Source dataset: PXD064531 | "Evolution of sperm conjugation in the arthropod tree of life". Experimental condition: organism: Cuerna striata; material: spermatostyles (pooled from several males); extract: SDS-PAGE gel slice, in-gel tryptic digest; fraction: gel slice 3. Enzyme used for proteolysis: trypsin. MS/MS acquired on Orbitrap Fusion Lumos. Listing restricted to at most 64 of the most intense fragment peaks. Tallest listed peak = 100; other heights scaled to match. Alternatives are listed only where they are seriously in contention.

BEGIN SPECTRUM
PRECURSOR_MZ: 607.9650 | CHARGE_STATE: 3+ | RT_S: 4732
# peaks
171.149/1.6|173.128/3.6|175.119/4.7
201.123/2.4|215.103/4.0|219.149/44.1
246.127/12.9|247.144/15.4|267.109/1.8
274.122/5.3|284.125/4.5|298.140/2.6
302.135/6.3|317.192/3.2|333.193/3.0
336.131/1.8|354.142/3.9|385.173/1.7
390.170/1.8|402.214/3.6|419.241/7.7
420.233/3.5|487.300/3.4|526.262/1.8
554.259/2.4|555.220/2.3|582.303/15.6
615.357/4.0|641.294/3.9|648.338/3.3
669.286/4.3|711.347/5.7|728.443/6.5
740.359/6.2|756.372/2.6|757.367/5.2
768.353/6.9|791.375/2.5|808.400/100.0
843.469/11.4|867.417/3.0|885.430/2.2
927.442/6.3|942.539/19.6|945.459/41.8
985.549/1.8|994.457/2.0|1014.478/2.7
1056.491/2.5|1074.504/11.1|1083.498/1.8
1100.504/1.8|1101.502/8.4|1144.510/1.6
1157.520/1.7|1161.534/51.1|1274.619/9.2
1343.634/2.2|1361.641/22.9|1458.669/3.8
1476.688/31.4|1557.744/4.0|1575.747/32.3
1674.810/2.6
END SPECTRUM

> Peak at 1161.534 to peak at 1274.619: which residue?
A difference of 113.085 is observed; it matches leucine or isoleucine (L/I), residue mass 113.084.

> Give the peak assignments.
- y1 +R, 175.119
- y3 +PF, 419.241
- y4 +Y, 582.303
- y5 +E, 711.347
- y6 +P, 808.400
- y7 +H, 945.459
- y8 +E, 1074.504
- y9 +S, 1161.534
- y10 +I, 1274.619
- y11 +S, 1361.641
- y12 +D, 1476.688
- y13 +V, 1575.747
- y14 +V, 1674.810
- b2 +FV, 247.144
- y3-NH3, 402.214
- y6-NH3, 791.375
- y7-H2O, 927.442
- y8-H2O, 1056.491
- y9-NH3, 1144.510
- y11-H2O, 1343.634
- y12-H2O, 1458.669
- y13-H2O, 1557.744
- a2, 219.149
- SI-CO internal, 173.128
- SI internal, 201.123
- VD internal, 215.103
- EH internal, 267.109
- VDS-H2O internal, 284.125
- VDS internal, 302.135
- SEH-H2O internal, 336.131
- SEH internal, 354.142
- PEY internal, 390.170

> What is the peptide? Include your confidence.
FVVDSISEHPEYPFR
Confidence: very high
Could also be: none
Probable co-eluting peptide: C(cam)IVDLQGLAAR (2+), giving b2 274.122, y3 317.192, y5 487.300, y6 615.357, y7 728.443, y8 843.469, y9 942.539